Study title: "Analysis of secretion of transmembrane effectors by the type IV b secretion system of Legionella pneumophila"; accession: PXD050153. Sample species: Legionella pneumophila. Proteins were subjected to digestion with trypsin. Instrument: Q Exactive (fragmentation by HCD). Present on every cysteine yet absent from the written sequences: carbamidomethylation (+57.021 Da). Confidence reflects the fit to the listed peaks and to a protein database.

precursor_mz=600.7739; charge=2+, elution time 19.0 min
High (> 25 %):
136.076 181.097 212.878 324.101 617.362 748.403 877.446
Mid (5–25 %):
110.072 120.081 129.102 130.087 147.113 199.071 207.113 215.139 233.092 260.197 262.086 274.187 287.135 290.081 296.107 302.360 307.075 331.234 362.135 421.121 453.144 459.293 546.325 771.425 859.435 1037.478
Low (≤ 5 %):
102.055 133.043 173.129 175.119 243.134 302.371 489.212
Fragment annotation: 147.113 = y1 +K, 260.197 = y2 +L, 331.234 = y3 +A, 459.293 = y4 +Q, 546.325 = y5 +S, 617.362 = y6 +A, 748.403 = y7 +M, 877.446 = y8 +E, 1037.478 = y9 +C, 324.101 = b2 +YC, 453.144 = b3 +E, 129.102 = y1-H2O, 130.087 = y1-NH3, 859.435 = y8-H2O, 296.107 = a2, 262.086 = int(CE-CO), 287.135 = int(ASQ), 290.081 = int(CE), 421.121 = int(CEM), 102.055 = imm(E), 133.043 = imm(C(cam)), 136.076 = imm(Y)
Top candidate: YCEMASQALK
Confidence: near certain
Could also be: none in contention
Modified residues: only the fixed ones
Theoretical neutral mass: 1199.5315 Da
Matched intensity: 65%
Bonds covered: 9 of 9
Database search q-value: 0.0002
From protein: Lipopolysaccharide assembly protein B (lapB, A0AAN5PF31)
Position in protein: 184-193
Protein's organism: Legionella pneumophila
Measured neutral mass: 1199.533 Da
Specificity: one end was not made by the enzyme
Residues the ladder does not order: none